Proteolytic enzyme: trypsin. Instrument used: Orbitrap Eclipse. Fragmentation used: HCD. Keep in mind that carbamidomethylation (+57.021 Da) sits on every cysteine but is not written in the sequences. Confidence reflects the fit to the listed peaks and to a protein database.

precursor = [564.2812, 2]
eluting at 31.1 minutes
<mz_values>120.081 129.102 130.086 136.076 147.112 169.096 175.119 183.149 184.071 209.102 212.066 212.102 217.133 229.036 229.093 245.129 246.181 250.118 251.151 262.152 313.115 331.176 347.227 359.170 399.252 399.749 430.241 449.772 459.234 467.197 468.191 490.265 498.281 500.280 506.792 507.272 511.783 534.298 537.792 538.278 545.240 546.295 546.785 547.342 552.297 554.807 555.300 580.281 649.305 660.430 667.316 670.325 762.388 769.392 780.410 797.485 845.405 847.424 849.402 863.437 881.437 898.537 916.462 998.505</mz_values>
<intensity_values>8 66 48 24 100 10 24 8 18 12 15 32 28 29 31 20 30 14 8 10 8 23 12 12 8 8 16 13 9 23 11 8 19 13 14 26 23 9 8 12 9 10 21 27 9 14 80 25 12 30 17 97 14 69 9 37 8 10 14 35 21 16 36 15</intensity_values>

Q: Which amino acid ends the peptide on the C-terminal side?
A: It is arginine (R).

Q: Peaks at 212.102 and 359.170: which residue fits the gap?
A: With a residue mass of 147.068, phenylalanine (F) matches the gap of 147.068.

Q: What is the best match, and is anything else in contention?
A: GGPFVDGVHSR (99%)

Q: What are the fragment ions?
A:
- F immonium, 120.08
- y(1), 175.12
- b(3), 212.10
- y(2)-NH3, 245.13
- y(2), 262.15
- a(4), 331.18
- b(4), 359.17
- y(4), 498.28
- y(5)-NH3, 538.28
- y(5), 555.30
- y(6), 670.33
- y(7), 769.39
- y(8), 916.46